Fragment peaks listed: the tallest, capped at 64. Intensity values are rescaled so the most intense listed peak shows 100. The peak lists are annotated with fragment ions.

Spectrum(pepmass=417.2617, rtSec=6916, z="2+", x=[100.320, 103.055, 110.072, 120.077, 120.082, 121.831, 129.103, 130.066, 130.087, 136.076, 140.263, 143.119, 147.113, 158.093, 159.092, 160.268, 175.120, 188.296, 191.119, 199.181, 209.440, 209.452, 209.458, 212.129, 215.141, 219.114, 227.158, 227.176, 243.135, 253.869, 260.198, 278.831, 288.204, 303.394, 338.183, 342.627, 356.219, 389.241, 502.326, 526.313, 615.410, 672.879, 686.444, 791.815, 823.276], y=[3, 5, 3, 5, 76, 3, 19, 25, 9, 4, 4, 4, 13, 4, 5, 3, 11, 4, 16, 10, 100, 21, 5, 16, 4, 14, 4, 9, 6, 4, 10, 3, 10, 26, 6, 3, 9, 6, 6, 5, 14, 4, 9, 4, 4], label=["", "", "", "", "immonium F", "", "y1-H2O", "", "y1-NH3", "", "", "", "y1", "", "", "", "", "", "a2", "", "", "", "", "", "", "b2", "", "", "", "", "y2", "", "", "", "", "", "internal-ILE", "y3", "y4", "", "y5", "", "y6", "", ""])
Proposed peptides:
* FAILEIK (speculative, 35%)
* FALLEIK (speculative, 30%)
* FALLELK (speculative, 30%)
These differ only by I and L, which have the same mass.
Neutral mass: 832.509 Da

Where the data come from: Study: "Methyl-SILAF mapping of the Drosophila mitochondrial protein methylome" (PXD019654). Sample: Drosophila melanogaster. Digestion: trypsin. For these spectra the fragmentation method was HCD.